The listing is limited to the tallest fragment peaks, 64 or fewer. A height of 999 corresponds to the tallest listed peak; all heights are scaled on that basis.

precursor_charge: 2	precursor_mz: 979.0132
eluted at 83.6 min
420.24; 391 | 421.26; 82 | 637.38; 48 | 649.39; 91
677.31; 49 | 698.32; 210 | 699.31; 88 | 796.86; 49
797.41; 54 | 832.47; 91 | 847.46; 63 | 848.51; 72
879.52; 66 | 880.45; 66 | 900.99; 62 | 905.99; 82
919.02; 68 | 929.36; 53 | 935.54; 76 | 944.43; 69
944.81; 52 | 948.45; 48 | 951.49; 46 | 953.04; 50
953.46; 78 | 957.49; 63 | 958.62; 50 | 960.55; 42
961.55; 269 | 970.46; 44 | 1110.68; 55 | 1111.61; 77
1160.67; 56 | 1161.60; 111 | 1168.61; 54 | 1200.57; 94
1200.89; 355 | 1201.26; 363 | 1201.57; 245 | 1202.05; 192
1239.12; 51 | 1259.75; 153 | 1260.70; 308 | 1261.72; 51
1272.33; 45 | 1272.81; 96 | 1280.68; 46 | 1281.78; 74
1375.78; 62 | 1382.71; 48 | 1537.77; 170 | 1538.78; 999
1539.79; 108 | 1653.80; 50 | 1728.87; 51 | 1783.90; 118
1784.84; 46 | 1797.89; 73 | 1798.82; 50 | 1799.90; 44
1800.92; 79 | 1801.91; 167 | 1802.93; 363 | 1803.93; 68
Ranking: {"(+304.21)-N(+0.98)YDVSLLGITGAGTDR": 0.70}
Peaks accounted for: [(677.31, "y7"), (847.46, "y9"), (960.55, "y10"), (1160.67, "y12"), (1259.75, "y13"), (1537.77, "y15"), (420.24, "b1"), (698.32, "b3"), (797.41, "b4"), (1110.68, "b7"), (1280.68, "b9"), (1538.78, "a13"), (421.26, "b1+i"), (699.31, "b3+i")]

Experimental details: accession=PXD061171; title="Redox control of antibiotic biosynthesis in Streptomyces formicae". organism=Streptomyces formicae. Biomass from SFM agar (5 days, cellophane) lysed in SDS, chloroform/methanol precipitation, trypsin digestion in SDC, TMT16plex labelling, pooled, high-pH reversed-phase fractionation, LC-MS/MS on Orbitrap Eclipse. Experimental condition: material: whole-cell biomass; medium: SFM agar; time: 5 days growth. Digestion: trypsin. Instrument: Orbitrap Eclipse (fragmentation by CID). Low-resolution MS/MS; allow 0.5 m/z on fragment masses.